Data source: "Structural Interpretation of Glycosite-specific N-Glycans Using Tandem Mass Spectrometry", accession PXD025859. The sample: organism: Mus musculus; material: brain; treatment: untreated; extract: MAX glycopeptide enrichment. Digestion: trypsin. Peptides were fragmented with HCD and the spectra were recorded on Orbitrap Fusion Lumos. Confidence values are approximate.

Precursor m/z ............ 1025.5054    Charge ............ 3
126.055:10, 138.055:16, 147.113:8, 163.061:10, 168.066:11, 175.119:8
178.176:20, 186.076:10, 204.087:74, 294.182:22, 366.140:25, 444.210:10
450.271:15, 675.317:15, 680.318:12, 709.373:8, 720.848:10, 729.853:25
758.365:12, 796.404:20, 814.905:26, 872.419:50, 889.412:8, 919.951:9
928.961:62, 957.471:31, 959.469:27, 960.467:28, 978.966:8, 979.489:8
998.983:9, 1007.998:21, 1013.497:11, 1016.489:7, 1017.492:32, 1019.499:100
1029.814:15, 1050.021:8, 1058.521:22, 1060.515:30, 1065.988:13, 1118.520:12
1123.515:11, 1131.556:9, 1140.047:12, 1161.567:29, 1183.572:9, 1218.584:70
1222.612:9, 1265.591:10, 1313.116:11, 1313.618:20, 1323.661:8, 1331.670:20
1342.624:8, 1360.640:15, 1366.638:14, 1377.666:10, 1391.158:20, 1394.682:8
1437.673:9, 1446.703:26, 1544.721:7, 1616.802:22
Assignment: ADDEEKKEDVGTVVGIDLGTTYSCVGVFK, possible
Measured neutral mass: 3073.494 Da
What each peak is:
- y1, 147.113
- y2, 294.182
- y4, 450.271
- b14²⁺, 758.365
- b18²⁺, 957.471
- precursor-H2O³⁺, 1019.499
- y11, 1161.567
- b25²⁺, 1313.116
- b25²⁺ 13C, 1313.618
- b27²⁺, 1391.158